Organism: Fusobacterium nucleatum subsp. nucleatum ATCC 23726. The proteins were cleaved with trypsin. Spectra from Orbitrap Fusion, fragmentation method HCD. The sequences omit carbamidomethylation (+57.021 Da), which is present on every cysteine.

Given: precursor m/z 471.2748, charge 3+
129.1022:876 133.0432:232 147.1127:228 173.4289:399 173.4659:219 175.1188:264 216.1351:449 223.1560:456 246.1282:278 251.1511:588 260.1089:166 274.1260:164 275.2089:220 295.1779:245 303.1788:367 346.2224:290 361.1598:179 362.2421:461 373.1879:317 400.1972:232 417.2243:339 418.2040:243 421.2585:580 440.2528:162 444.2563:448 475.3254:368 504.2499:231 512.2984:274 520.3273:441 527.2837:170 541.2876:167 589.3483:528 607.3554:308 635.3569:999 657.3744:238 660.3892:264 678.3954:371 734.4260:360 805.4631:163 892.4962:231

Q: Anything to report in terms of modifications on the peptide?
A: None to report.

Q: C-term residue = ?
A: K (lysine).

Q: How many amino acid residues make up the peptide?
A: It has 13 residues.

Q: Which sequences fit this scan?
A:
* HLLGVSAVCISKK (0.99)

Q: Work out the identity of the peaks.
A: 129.1022 (y1-H2O); 133.0432 (Imm-C(cam)); 147.1127 (y1); 216.1351 (internal SK); 223.1560 (a2); 251.1511 (b2); 260.1089 (internal VC); 275.2089 (y2); 295.1779 (b6-H2O(2+)); 346.2224 (b3-H2O); 362.2421 (y3); 421.2585 (b4); 475.3254 (y4); 520.3273 (b5); 589.3483 (b6-H2O); 607.3554 (b6); 635.3569 (y5); 660.3892 (b7-H2O); 678.3954 (b7); 734.4260 (y6); 805.4631 (y7); 892.4962 (y8)

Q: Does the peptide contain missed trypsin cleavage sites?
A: 1: after K12.